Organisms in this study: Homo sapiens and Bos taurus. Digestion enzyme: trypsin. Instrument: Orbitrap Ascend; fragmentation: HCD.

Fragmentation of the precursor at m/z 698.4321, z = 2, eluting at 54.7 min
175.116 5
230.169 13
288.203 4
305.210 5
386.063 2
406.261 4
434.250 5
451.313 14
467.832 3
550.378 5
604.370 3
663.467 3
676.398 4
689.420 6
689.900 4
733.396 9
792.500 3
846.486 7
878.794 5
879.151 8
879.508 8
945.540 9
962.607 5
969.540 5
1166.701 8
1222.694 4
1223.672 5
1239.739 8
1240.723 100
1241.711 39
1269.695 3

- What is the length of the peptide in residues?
  The peptide has 7 residues.

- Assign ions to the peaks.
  [(451.313, "y1"), (550.378, "y2"), (663.467, "y3"), (792.500, "y4"), (962.607, "y6"), (434.250, "b1"), (733.396, "b4"), (846.486, "b5"), (945.540, "b6"), (406.261, "a1"), (689.420, "parent-18^2"), (305.210, "tag ion")]

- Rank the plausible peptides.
  (+304.21)-EGLEIVK(+304.21) 0.99